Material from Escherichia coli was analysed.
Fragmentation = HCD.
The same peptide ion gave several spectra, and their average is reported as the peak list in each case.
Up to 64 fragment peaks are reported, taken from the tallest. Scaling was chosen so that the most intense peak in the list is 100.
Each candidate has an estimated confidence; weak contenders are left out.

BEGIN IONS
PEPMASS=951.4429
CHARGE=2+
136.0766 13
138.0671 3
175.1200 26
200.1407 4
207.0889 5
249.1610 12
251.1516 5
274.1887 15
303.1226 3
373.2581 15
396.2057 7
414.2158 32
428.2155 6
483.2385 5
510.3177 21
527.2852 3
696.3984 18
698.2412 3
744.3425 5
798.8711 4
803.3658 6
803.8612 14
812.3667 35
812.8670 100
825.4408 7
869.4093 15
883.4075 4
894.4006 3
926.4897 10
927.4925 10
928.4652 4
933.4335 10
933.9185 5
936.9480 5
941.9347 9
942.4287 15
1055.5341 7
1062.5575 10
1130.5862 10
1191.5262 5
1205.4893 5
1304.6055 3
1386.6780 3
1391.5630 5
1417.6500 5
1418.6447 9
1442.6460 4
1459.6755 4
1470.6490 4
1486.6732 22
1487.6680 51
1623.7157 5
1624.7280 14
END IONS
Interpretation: YLHCNLCETEWHVVR
Assignment confidence: confident
Calculated mass: 1900.8713 Da | Share of listed intensity explained: 31% | Cleavages seen: 9 of 14 | Source protein: Protein FdhE (fdhE, P13024) | Protein positions: 212-226
Ions assigned: Imm-Y 136.0766 | y1 175.1200 | a2 249.1610 | y2 274.1887 | y3 373.2581 | b3-H2O 396.2057 | b3 414.2158 | y4 510.3177 | y5 696.3984 | y6 825.4408 | y7 926.4897 | y7 iso1 927.4925 | y8 1055.5341